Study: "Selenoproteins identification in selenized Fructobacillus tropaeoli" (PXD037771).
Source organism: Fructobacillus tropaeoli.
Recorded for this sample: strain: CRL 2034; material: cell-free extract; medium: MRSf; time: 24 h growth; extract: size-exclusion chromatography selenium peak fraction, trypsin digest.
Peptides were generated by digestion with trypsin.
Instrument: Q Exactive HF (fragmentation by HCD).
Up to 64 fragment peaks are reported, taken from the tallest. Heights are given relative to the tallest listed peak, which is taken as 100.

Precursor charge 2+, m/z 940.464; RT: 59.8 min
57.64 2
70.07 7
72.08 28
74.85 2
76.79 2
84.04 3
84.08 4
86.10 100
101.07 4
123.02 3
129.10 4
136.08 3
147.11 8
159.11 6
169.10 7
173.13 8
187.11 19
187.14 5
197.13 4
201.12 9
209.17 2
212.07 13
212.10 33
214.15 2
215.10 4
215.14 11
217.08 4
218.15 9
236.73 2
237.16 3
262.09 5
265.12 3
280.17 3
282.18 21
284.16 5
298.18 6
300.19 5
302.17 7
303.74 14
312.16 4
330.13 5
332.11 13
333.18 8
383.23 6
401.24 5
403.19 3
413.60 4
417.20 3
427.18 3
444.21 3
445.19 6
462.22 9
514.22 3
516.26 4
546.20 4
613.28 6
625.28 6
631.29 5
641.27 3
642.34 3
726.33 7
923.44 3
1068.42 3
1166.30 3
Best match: VSLTDDVDLPVTYEDAK, probability 0.99
Calculated monoisotopic mass: 1878.9099 Da; Share of listed intensity explained: 73%; Bond coverage: 11 of 16; Specificity: one end was not made by the enzyme; Order not shown by the fragments: V1-S2, V7-V11
Identified fragments: {"86.10": "immonium L/I", "72.08": "immonium V", "282.18": "b3-H2O", "187.11": "b2", "332.11": "int TDD", "215.14": "int LT", "218.15": "y2", "201.12": "y2-NH3", "462.22": "y4", "333.18": "y3", "147.11": "y1", "169.10": "b2-H2O", "302.17": "int SLT", "726.33": "y6", "70.07": "immonium P", "159.11": "a2", "298.18": "int PVT", "613.28": "b6-H2O", "383.23": "b4-H2O", "445.19": "y4-NH3", "625.28": "y5", "631.29": "b6", "284.16": "int SLT-H2O", "330.13": "int DDV", "401.24": "b4", "300.19": "b3", "187.14": "int LT-CO", "129.10": "y1-H2O", "197.13": "int PV", "217.08": "int TD", "84.08": "immonium K-NH3", "516.26": "b5", "215.10": "int DV", "444.21": "y4-H2O", "84.04": "immonium E-H2O", "280.17": "int PVT-H2O", "265.12": "int TY", "136.08": "immonium Y"}